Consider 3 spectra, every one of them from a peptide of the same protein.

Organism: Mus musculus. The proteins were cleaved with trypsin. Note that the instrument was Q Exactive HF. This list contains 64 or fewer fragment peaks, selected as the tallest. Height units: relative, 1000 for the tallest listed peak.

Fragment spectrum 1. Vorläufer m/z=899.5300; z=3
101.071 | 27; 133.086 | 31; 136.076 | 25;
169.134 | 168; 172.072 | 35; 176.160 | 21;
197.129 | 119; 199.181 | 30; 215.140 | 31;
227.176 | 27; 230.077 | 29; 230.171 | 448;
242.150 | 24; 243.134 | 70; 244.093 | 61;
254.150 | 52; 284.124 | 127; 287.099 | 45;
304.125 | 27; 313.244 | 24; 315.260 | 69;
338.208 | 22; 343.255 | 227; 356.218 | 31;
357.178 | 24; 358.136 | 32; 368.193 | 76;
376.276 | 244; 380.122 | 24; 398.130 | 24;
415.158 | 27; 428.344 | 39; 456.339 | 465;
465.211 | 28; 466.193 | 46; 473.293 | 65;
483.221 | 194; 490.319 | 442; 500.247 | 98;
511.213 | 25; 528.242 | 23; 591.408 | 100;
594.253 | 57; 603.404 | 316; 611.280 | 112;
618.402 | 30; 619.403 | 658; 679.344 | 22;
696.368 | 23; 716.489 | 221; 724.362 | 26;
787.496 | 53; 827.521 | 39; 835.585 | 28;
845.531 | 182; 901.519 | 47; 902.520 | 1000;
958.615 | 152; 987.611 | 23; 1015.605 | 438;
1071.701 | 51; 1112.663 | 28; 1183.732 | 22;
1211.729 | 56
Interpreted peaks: 902.520 [b(6)] | 619.403 [b(3)] | 456.339 [b(2)] | 230.171 [intact tag] | 490.319 [y(2)] | 1015.605 [b(7)] | 603.404 [y(3)] | 376.276 [y(1)] | 343.255 [b(1)] | 716.489 [y(4)] | 483.221 [int PVGND] | 845.531 [y(5)] | 169.134 [int PV-CO] | 958.615 [y(6)] | 284.124 [int PAD] | 197.129 [int PV] | 611.280 [int PVGNDQ] | 591.408 [a(3)] | 368.193 [int PVGN] | 243.134 [int LE] | 315.260 [a(1)] | 473.293 [y(2)-NH3] | 244.093 [int DQ] | 1211.729 [b(9)] | 787.496 [b(5)] | 254.150 [int PVG] | 1071.701 [y(7)] | 287.099 [int GND] | 827.521 [y(5)-H2O] | 428.344 [a(2)] | 172.072 [int GN] | 358.136 [int NDQ] | 215.140 [int LE-CO] | 356.218 [int LLE] | 199.181 [int LL-CO] | 230.077 [int ND] | 1112.663 [b(8)] | 227.176 [int LL] | 101.071 [Q immonium] | 415.158 [int GNDQ] | 136.076 [Y immonium] | 357.178 [int DQL] | 242.150 [int QL] | 987.611 [a(7)] | 338.208 [int LLE-H2O] | 1183.732 [a(9)]
Top hit: [TMT6plex]-LLYPADIPVGNDQLLELLNK[TMT6plex] (confidence 0.99)

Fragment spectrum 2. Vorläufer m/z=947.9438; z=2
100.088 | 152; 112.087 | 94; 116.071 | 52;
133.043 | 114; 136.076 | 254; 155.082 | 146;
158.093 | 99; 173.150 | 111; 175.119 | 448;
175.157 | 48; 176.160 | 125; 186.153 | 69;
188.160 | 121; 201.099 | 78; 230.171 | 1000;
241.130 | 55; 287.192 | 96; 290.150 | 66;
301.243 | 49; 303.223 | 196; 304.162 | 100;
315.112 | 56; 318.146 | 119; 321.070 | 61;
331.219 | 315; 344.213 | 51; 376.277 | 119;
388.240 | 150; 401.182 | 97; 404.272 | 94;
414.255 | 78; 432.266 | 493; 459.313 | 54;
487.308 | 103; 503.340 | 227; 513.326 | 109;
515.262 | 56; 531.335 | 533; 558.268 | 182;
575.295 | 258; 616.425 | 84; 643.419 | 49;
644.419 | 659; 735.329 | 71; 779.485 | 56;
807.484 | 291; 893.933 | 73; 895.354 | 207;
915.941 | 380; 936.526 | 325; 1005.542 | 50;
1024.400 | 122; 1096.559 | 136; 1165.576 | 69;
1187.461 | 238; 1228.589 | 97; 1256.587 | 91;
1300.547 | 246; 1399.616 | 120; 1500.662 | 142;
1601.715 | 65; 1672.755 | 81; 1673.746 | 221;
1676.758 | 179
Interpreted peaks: 230.171 [intact tag] | 644.419 [b(4)] | 531.335 [b(3)] | 432.266 [b(2)] | 175.119 [y(1)] | 915.941 [precursor-CH4SO^2] | 936.526 [b(6)] | 331.219 [b(1)] | 807.484 [b(5)] | 575.295 [y(5)-CH4SO] | 136.076 [Y immonium] | 1300.547 [y(10)-CH4SO] | 1187.461 [y(9)-CH4SO] | 503.340 [a(3)] | 895.354 [y(7)-CH4SO] | 303.223 [a(1)] | 155.082 [int PG] | 1500.662 [y(12)-CH4SO] | 1096.559 [b(7)] | 1024.400 [y(8)-CH4SO] | 1399.616 [y(11)-CH4SO] | 318.146 [int PGY] | 133.043 [C(cam) immonium] | 513.326 [b(3)-H2O] | 158.093 [y(1)-NH3] | 1228.589 [a(8)] | 404.272 [a(2)] | 112.087 [R-NH3 immonium] | 1256.587 [b(8)] | 616.425 [a(4)] | 414.255 [b(2)-H2O] | 735.329 [y(6)-CH4SO] | 321.070 [int C[Carbamidomethyl]C[Carbamidomethyl]] | 315.112 [int C[Carbamidomethyl]PG] | 779.485 [a(5)]
Top hit: [TMT6plex]-TTVLYEC[Carbamidomethyl]C[Carbamidomethyl]PGYM[Oxidation]R (confidence 0.99)

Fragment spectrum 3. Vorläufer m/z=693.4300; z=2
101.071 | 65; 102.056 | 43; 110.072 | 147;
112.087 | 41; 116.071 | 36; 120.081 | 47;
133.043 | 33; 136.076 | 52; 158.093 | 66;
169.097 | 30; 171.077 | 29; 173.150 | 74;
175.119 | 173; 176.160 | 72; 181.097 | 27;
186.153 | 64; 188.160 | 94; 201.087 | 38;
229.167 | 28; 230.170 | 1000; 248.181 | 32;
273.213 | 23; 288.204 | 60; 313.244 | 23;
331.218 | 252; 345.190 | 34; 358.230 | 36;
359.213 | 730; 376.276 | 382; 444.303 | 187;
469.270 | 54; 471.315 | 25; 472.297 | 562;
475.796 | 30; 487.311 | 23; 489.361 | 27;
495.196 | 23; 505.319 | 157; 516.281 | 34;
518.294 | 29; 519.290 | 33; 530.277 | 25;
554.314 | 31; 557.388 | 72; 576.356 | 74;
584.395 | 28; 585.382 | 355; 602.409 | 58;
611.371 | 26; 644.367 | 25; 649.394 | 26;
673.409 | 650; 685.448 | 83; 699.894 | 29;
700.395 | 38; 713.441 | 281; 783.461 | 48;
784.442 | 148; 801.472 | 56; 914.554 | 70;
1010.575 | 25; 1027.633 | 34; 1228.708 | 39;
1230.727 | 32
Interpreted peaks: 230.170 [intact tag] | 359.213 [b(1)] | 673.409 [y(4)] | 472.297 [b(2)] | 376.276 [y(1)] | 585.382 [b(3)] | 713.441 [b(4)] | 331.218 [a(1)] | 444.303 [a(2)] | 505.319 [y(2)] | 784.442 [y(5)-NH3] | 685.448 [a(4)] | 576.356 [y(3)] | 557.388 [a(3)] | 914.554 [y(6)] | 101.071 [Q immonium] | 801.472 [y(5)] | 783.461 [y(5)-H2O] | 102.056 [E immonium] | 201.087 [int AE] | 1027.633 [y(7)] | 169.097 [int PA] | 1010.575 [b(7)] | 487.311 [y(2)-H2O]
Top hit: [TMT6plex]-EIIQPAEK[TMT6plex] (confidence 0.99)

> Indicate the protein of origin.
Periostin (Postn, Q62009).

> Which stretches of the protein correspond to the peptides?
TTVLYECCPGYMR (75-87), EIIQPAEK (492-499), LLYPADIPVGNDQLLELLNK (629-648).

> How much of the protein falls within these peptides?
41 out of 838 residues (5%).